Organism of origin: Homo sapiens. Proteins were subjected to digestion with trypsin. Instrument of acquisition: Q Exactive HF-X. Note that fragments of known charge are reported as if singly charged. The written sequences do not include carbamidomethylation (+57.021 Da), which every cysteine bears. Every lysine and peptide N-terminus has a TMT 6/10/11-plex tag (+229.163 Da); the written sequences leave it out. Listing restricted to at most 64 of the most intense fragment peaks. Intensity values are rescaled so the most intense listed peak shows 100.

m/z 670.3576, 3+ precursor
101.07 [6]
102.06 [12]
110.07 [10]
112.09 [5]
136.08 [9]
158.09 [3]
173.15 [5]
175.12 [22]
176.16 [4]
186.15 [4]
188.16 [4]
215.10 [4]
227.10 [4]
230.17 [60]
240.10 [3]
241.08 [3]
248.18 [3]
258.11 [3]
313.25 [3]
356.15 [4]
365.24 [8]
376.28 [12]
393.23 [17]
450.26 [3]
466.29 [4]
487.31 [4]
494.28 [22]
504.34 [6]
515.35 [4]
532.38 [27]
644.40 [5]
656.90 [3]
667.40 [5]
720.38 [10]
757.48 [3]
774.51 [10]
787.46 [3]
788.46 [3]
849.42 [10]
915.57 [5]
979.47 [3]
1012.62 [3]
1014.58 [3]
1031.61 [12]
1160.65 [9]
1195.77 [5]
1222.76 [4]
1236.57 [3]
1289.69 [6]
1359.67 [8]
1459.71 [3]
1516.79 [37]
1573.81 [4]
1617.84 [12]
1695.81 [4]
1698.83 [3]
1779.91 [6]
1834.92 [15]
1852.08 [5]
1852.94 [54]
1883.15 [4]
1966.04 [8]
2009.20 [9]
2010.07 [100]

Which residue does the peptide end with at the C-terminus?
R, that is, arginine.

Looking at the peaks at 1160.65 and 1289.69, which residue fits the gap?
It works out to 129.04, which fits glutamate (E) (residue mass 129.04).

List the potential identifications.
- YTPEEEQELEKR, probability 99%

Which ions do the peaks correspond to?
101.07: immonium Q, 102.06: immonium E, 112.09: immonium R-NH3, 136.08: immonium Y, 158.09: y1-NH3, 175.12: y1, 230.17: whole tag, 356.15: int PEE, 365.24: a1, 393.23: b1, 466.29: a2, 494.28: b2, 515.35: y2-NH3, 532.38: y2, 644.40: y3-NH3, 720.38: b4, 757.48: y4-NH3, 774.51: y4, 849.42: b5, 1014.58: y6-NH3, 1031.61: y6, 1160.65: y7, 1289.69: y8

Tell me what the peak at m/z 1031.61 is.
The annotation at m/z 1031.61 is y6, which stands for the last 6 residues (QELEKR), charge 1+.

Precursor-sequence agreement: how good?
Compared with the calculated m/z (670.3579), the error amounts to -0.5 ppm.